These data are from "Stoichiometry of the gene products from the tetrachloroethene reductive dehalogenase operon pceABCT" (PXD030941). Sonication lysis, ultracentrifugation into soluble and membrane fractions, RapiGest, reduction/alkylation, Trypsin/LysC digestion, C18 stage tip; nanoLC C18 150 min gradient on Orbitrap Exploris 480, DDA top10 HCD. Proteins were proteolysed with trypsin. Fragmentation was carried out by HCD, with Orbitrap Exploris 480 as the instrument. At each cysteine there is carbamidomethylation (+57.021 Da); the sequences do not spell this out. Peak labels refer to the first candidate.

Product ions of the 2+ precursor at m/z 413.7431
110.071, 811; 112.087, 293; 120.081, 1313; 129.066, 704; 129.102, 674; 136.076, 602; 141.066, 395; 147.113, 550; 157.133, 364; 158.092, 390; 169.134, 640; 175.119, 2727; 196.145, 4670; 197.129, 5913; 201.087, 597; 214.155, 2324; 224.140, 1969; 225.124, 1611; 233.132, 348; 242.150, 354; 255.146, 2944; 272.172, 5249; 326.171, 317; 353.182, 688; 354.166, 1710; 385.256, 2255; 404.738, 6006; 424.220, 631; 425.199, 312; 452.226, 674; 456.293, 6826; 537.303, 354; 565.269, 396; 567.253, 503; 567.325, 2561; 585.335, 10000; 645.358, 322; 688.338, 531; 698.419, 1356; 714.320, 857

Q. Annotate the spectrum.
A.
  112.087 imm(R-NH3)
  158.092 y1-NH3+
  175.119 y1+
  201.087 int. EA
  214.155 a2+
  224.140 b2-H2O+
  225.124 b2-NH3+
  242.150 b2+
  255.146 y2-NH3+
  272.172 y2+
  353.182 b3-H2O+
  354.166 b3-NH3+
  385.256 y3+
  404.738 p-H2O++
  424.220 b4-H2O+
  425.199 b4-NH3+
  456.293 y4+
  537.303 b5-H2O+
  567.325 y5-H2O+
  585.335 y5+
  698.419 y6+

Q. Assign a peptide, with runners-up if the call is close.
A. QLEALPR (prob. 99%)